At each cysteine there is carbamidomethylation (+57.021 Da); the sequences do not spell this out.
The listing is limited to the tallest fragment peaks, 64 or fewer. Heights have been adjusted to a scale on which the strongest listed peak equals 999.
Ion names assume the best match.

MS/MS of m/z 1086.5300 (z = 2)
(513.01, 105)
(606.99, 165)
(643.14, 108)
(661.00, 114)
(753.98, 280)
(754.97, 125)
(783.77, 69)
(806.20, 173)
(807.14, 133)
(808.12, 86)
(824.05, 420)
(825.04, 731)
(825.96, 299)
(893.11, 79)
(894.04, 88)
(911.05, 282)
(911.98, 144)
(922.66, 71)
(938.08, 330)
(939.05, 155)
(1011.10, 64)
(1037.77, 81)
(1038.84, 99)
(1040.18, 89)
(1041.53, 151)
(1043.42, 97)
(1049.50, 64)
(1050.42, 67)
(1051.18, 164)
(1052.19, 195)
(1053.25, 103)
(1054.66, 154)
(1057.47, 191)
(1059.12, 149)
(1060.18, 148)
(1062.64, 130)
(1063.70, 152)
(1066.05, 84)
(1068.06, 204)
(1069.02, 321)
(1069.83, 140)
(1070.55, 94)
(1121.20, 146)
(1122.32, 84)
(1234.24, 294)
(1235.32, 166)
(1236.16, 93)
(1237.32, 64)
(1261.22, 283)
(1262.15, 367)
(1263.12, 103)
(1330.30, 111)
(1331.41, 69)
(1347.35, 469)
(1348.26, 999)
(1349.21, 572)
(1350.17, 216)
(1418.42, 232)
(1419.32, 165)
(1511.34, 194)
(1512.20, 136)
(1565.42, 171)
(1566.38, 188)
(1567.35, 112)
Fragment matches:
y5+	606.99
b6+	661.00
y6+	753.98
y6+ isotope	754.97
b7+	824.05
y7+	825.04
y7+ isotope	825.96
b8-H2O+	893.11
b8-NH3+	894.04
b8+	911.05
b8+ isotope	911.98
y8+	938.08
y8+ isotope	939.05
y9+	1051.18
b10+	1121.20
b10+ isotope	1122.32
b11+	1234.24
b11+ isotope	1235.32
y11+	1261.22
y12-H2O+ or b12-NH3+	1330.30
b12+	1347.35
y12+	1348.26
y12+ isotope	1349.21
b13+	1418.42
b13+ isotope	1419.32
y13+	1511.34
y13+ isotope	1512.20
b14+	1565.42
b14+ isotope	1566.38
Likeliest peptide: SFGQQIYSPLLLAFSEQDE
Confidence in the match: probable
Modifications: none
Molecular formula: C99H146N22O33
Calculated mass: 2171.0423 Da
Precursor mass error: +1.5 ppm
Share of listed intensity explained: 63%
Cleavages seen: 8 of 18

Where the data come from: Protease: trypsin. Fragmentation mode: CID. Expect fragment mass errors of up to 0.5 m/z.